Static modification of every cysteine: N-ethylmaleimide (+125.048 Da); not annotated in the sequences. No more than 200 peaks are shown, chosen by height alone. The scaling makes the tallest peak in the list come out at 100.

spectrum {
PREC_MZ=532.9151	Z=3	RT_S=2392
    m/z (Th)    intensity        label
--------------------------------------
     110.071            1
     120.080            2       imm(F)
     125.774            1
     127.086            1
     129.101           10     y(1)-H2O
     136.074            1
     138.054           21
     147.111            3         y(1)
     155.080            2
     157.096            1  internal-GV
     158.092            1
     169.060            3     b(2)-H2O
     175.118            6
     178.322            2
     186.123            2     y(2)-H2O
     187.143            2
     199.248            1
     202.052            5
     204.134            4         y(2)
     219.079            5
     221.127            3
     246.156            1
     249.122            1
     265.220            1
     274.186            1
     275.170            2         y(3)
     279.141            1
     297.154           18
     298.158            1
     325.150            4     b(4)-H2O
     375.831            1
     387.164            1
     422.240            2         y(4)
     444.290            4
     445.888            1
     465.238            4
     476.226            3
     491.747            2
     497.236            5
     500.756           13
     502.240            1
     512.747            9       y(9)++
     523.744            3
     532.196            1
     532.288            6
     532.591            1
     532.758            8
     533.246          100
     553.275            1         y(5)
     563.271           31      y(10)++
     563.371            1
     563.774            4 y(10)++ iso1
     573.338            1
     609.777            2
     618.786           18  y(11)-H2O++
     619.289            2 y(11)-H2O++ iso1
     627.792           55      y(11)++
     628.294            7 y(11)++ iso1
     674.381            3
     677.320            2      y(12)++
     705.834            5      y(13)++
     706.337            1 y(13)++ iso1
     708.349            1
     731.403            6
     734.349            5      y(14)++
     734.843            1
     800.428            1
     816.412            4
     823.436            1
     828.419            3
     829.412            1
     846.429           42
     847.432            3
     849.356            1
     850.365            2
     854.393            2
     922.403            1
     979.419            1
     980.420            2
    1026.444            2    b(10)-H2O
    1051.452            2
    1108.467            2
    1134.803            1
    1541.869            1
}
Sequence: EGGVETARDEMFAGK
Match confidence: firm, 99%
Mods: none
Monoisotopic mass: 1595.7250 Da
Precursor error: -0.9 ppm
Share of listed intensity explained: 36%
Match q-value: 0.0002
Observed mass: 1595.723 Da

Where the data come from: Species in the dataset: Yarrowia lipolytica and Rhodotorula toruloides. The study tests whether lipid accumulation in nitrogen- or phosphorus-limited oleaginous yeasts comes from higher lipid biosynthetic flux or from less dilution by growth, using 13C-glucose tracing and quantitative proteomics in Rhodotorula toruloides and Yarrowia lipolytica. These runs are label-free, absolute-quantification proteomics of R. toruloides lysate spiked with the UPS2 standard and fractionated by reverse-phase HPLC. The sample: strain: IFO0880; material: cells; method: label-free data-dependent acquisition, Orbitrap Fusion Lumos. Digest: trypsin. The spectra were recorded with HCD fragmentation.